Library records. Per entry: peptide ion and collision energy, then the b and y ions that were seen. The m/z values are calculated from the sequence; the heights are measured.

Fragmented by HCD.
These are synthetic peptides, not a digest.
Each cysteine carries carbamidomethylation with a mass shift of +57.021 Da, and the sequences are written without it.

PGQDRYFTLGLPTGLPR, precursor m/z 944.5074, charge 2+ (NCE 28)
	175.119 = 5 [y1]
	272.172 = 12 [y2]
	398.167 = 3 [b4]
	554.268 = 10 [b5]
	568.280 = 3 [b10^2]
	640.378 = 20 [y6]
	745.928 = 100 [y13^2]
	752.383 = 4 [b14^2]
	803.441 = 4 [y14^2]
	808.925 = 3 [b15^2]
	810.483 = 10 [y8]
	1024.615 = 9 [y10]
	1248.637 = 17 [b11]
	1334.747 = 5 [y12]

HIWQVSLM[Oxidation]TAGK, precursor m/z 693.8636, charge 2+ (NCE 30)
	147.113 = 16 [y1]
	204.134 = 11 [y2]
	251.150 = 100 [b2]
	275.171 = 4 [y3]
	376.219 = 10 [y4]
	437.230 = 11 [b3]
	523.254 = 10 [y5]
	565.288 = 12 [b4]
	636.339 = 7 [y6]
	664.357 = 12 [b5]
	723.371 = 18 [y7]
	751.389 = 2 [b6]
	822.439 = 18 [y8]
	950.498 = 15 [y9]
	1136.577 = 86 [y10]
	1249.661 = 12 [y11]

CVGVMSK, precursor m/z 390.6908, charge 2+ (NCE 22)
	147.113 = 11 [y1]
	234.145 = 11 [y2]
	260.106 = 18 [b2]
	317.128 = 5 [b3]
	365.185 = 14 [y3]
	416.196 = 4 [b4]
	464.254 = 5 [y4]
	521.275 = 100 [y5]
	620.344 = 11 [y6]

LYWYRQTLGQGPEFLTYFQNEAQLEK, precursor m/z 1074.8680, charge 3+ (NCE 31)
	147.113 = 34 [y1]
	276.155 = 24 [y2]
	277.155 = 33 [b2]
	389.239 = 47 [y3]
	463.234 = 19 [b3]
	480.243 = 4 [y8^2]
	506.256 = 8 [b7^2]
	517.298 = 39 [y4]
	553.777 = 10 [y9^2]
	588.335 = 47 [y5]
	626.297 = 6 [b4]
	635.309 = 4 [y10^2]
	655.338 = 6 [b10^2]
	683.849 = 14 [b11^2]
	717.378 = 27 [y6]
	782.398 = 28 [b5]
	796.896 = 17 [b13^2]
	831.421 = 74 [y7]
	870.431 = 10 [b14^2]
	910.457 = 18 [b6]
	959.479 = 58 [y8]
	1011.505 = 35 [b7]
	1106.548 = 100 [y9]
	1106.550 = 100 [y19^2]
	1124.589 = 66 [b8]
	1181.610 = 30 [b9]
	1196.592 = 8 [b19^2]
	1253.613 = 6 [b20^2]
	1269.611 = 64 [y10]
	1309.669 = 86 [b10]
	1353.653 = 14 [b22^2]
	1366.690 = 57 [b11]
	1370.659 = 87 [y11]
	1473.725 = 6 [y24^2]
	1474.224 = 10 [b24^2]
	1483.743 = 26 [y12]
	1592.786 = 16 [b13]
	1630.811 = 5 [y13]
	1739.854 = 5 [b14]

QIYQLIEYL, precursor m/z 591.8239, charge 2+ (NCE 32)
	132.102 = 78 [y1]
	242.150 = 23 [b2]
	295.165 = 100 [y2]
	405.213 = 65 [b3]
	533.272 = 56 [b4]
	646.356 = 79 [b5]
	759.440 = 38 [b6]
	888.483 = 25 [b7]

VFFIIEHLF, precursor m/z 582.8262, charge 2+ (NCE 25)
	166.086 = 27 [y1]
	247.144 = 57 [b2]
	394.213 = 21 [b3]
	416.229 = 10 [y3]
	459.758 = 10 [y7^2]
	545.272 = 16 [y4]
	658.356 = 34 [y5]
	771.440 = 37 [y6]
	918.508 = 100 [y7]
	1065.577 = 14 [y8]

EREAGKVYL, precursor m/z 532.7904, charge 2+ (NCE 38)
	132.102 = 5 [y1]
	286.151 = 5 [b2]
	295.165 = 38 [y2]
	336.177 = 3 [b6^2]
	385.711 = 24 [b7^2]
	415.194 = 4 [b3]
	467.243 = 10 [b8^2]
	468.269 = 2 [y8^2]
	486.231 = 5 [b4]
	543.252 = 26 [b5]
	671.347 = 100 [b6]
	770.416 = 29 [b7]
	933.479 = 2 [b8]

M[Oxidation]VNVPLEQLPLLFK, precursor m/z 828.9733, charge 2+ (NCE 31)
	147.113 = 3 [y1]
	247.111 = 45 [b2]
	294.181 = 7 [y2]
	361.154 = 66 [b3]
	407.265 = 5 [y3]
	460.222 = 33 [b4]
	520.349 = 1 [y4]
	557.275 = 1 [b5]
	599.366 = 12 [y10^2]
	617.402 = 42 [y5]
	648.900 = 1 [y11^2]
	670.359 = 1 [b6]
	730.486 = 7 [y6]
	799.402 = 1 [b7]
	858.545 = 5 [y7]
	927.460 = 1 [b8]
	987.587 = 7 [y8]
	1040.544 = 1 [b9]
	1100.671 = 4 [y9]
	1197.724 = 100 [y10]
	1250.681 = 1 [b11]
	1296.793 = 7 [y11]
	1410.836 = 10 [y12]

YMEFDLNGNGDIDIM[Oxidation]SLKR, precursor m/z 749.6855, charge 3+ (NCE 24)
	175.119 = 14 [y1]
	295.111 = 39 [b2]
	424.154 = 23 [b3]
	496.284 = 6 [y8^2]
	571.222 = 5 [b4]
	582.308 = 6 [y10^2]
	639.330 = 5 [y11^2]
	650.365 = 6 [y5]
	667.840 = 27 [y12^2]
	686.249 = 9 [b5]
	724.862 = 39 [y13^2]
	763.449 = 6 [y6]
	781.404 = 33 [y14^2]
	838.917 = 47 [y15^2]
	878.476 = 4 [y7]
	912.451 = 84 [y16^2]
	976.973 = 100 [y17^2]
	991.560 = 5 [y8]
	1042.493 = 12 [y18^2]

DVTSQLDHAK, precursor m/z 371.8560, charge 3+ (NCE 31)
	147.113 = 98 [y1]
	215.103 = 43 [b2]
	218.150 = 30 [y2]
	355.209 = 78 [y3]
	399.709 = 25 [y7^2]
	470.236 = 62 [y4]
	583.320 = 100 [y5]
	711.378 = 41 [y6]
	798.410 = 45 [y7]